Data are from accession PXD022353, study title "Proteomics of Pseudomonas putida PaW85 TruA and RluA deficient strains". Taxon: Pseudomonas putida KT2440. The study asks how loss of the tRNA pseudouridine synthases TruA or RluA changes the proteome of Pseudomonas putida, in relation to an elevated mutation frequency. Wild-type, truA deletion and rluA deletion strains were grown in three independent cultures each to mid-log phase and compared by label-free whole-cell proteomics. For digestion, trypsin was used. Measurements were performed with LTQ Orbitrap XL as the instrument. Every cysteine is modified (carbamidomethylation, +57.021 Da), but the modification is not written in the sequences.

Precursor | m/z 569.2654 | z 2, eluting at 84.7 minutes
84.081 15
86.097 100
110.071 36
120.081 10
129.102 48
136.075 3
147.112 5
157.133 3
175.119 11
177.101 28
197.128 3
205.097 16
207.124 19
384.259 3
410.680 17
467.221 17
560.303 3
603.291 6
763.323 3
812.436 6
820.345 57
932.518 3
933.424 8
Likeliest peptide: GFIGCGHFSR
Confidence: 0.50
Close rivals: GFLGCGHFSR, probability 0.50
The I/L forms fit the peaks equally well.
Precursor neutral mass: 1136.516 Da
Ion assignments (top candidate):
ion	m/z
Imm-L/I	86.097
y7	820.345
Imm-H	110.071
a2	177.101
y7 2+	410.680
y8 2+	467.221
b2	205.097
y1	175.119
Imm-F	120.081
y8	933.424
y5	603.291
y6	763.323